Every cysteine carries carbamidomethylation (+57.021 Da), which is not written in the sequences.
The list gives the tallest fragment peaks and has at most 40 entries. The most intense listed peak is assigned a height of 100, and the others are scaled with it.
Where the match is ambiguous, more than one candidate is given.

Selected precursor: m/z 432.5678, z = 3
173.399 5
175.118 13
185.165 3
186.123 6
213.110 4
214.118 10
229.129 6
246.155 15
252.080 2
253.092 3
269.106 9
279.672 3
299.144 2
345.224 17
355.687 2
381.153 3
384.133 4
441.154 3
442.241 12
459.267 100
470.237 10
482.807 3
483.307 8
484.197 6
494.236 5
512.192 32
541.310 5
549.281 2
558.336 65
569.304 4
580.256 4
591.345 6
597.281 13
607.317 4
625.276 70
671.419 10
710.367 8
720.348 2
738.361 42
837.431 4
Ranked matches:
1. MHDGALLVNVAR [secure, 99%]
Monoisotopic mass: 1294.6816 Da
Precursor mass error: -0.0 ppm
Cleavages seen: 10 of 11
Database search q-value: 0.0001
Protein match: Hydroxypyruvate reductase (FEAC_28300, A0A0D8FQ46)
Precursor neutral mass: 1294.682 Da
Residues the ladder does not order: M1-H2
Matched peaks: 175.118 y1, 246.155 y2, 345.224 y3, 459.267 y4, 558.336 y5, 279.672 y5++, 671.419 y6, 269.106 b2, 384.133 b3, 441.154 b4, 512.192 b5, 625.276 b6, 738.361 b7, 837.431 b8, 229.129 y2-NH3, 442.241 y4-NH3, 541.310 y5-NH3, 720.348 b7-H2O, 484.197 a5, 597.281 a6, 710.367 a7, 186.123 int VN-CO, 214.118 int VN, 253.092 int HD, 381.153 int HDGA

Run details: Organism of origin: Ferrimicrobium acidiphilum DSM 19497. Protease used: trypsin. For these measurements the instrument was Orbitrap Fusion and fragmentation was done by HCD.